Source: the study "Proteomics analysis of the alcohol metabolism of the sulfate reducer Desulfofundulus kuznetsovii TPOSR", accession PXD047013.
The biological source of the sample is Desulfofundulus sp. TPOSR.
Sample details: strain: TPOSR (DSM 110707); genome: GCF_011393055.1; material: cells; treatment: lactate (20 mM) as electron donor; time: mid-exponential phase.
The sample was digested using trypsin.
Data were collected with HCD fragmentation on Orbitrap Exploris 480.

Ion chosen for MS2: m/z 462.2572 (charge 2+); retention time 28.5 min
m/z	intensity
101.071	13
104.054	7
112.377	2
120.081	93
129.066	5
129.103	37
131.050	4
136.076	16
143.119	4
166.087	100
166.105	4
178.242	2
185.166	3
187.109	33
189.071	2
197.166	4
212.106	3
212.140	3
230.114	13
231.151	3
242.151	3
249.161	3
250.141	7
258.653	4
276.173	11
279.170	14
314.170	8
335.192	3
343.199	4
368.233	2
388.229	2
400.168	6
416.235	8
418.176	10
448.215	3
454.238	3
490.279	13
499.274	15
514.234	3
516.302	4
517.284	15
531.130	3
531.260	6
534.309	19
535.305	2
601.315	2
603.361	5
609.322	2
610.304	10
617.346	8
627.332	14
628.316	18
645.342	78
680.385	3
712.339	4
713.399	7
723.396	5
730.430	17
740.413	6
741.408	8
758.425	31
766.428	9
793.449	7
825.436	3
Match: KVGMTQIF (confidence 95%)
Mods: none
Calculated monoisotopic mass: 922.4946 Da
Intensity explained: 64%
Residues the ladder does not order: K1-M4
Peak identities:
- y1 +F, 166.087
- y2 +I, 279.170
- b4, 416.235
- b5 +T, 517.284
- b6 +Q, 645.342
- b7 +I, 758.425
- b5-H2O, 499.274
- b5-H2O^2, 250.141
- b6-H2O, 627.332
- b6-NH3, 628.316
- b6-H2O^2, 314.170
- b7-H2O, 740.413
- a6, 617.346
- a7, 730.430
- int GM, 189.071
- int TQ-H2O, 212.106
- int TQ, 230.114
- int QI, 242.151
- int TQI, 343.199
- int GMTQ, 418.176
- Q immonium, 101.071
- M immonium, 104.054
- F immonium, 120.081